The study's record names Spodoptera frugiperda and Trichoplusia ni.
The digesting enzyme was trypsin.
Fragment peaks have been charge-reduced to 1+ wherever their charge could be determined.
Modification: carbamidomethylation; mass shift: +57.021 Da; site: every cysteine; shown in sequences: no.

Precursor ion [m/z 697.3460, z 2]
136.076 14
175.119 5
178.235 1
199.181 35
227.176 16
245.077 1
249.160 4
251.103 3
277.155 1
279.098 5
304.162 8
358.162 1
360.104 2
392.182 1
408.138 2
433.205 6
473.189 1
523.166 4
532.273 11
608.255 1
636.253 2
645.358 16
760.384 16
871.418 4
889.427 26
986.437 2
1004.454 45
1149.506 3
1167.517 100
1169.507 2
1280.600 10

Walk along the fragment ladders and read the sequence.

The neutral mass calculated from the precursor m/z 697.3460 and charge 2+ is 1392.677 Da.

y ladder, starting at 19.018 for water plus a proton, read from the C-terminus:
y1 175.119: +156.101 = R
y2 304.162: +129.043 = E
y3 433.205: +129.043 = E
y4 532.273: +99.068 = V
y5 645.358: +113.085 = L/I
y6 760.384: +115.026 = D
y7 889.427: +129.043 = E
y8 1004.454: +115.027 = D
y9 1167.517: +163.063 = Y
y10 1280.600: +113.083 = L/I
Mass difference, last y ion to MH+: 113.08 = L/I

The sequence assigned to this spectrum is LLYDEDIVEER, and its computed mass is 1392.677 Da. The masses do not tell L from I, so that choice is not read from the ladders.

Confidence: 99%
Peak labels:
- 136.08: imm. Y
- 175.12: y_1
- 199.18: a_2
- 227.18: b_2
- 245.08: int(DE)
- 249.16: int(LY-CO)
- 251.10: int(YD-CO)
- 277.16: int(LY)
- 279.10: int(YD)
- 304.16: y_2
- 358.16: int(EDI)
- 360.10: int(DED)
- 392.18: int(LYD)
- 408.14: int(YDE)
- 433.21: y_3
- 473.19: int(DEDI)
- 523.17: int(YDED)
- 532.27: y_4
- 645.36: y_5
- 760.38: y_6
- 871.42: y_7-H2O
- 889.43: y_7
- 986.44: y_8-H2O
- 1004.45: y_8
- 1149.51: y_9-H2O
- 1167.52: y_9
- 1280.60: y_10